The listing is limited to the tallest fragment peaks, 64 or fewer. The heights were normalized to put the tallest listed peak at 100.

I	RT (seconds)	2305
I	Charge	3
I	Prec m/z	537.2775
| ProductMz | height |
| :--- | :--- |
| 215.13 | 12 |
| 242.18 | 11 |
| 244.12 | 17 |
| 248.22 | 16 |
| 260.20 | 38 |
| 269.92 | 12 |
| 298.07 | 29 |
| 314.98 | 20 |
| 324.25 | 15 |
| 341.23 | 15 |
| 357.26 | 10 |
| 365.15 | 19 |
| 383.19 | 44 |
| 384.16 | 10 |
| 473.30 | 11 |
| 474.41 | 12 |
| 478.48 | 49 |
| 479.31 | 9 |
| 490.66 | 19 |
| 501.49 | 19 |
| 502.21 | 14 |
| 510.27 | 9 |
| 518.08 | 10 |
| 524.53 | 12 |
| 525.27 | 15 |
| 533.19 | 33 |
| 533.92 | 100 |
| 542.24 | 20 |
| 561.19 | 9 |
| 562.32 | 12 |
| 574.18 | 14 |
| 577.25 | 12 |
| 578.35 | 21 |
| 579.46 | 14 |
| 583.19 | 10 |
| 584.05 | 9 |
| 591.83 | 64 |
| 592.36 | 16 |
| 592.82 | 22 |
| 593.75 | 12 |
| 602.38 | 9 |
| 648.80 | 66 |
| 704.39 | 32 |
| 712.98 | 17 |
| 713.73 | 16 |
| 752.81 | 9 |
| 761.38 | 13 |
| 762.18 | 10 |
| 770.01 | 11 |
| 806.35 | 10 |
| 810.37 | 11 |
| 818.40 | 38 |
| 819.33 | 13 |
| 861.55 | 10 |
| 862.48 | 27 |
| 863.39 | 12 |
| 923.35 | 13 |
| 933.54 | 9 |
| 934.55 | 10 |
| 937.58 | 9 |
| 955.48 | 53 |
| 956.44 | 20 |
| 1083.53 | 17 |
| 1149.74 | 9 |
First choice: ANELVQHNDDTILK (0.99)
Calculated monoisotopic mass: 1608.8107 Da; Precursor error: -0.0 ppm; Cleavages seen: 10 of 13; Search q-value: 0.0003; Neutral mass: 1608.811 Da
Fragment ions: 260.20 y2+ | 474.41 y4+ | 704.39 y6+ | 818.40 y7+ | 955.48 y8+ | 478.48 y8++ | 1083.53 y9+ | 542.24 y9++ | 591.83 y10++ | 648.80 y11++ | 712.98 y12++ | 770.01 y13++ | 242.18 y2-H2O+ | 298.07 b3-NH3+ | 510.27 b5-NH3+ | 502.21 b9-H2O++ | 819.33 y7+ 13C | 956.44 y8+ 13C

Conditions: organism=Arabidopsis thaliana. Sample details: genotype: DCS5 overexpression (YFP tag); treatment: immunoprecipitation bait DCS5 (YFP tag). Proteolysis: trypsin. Acquisition: HCD on Orbitrap Fusion. Expect fragment mass errors of up to 0.5 m/z.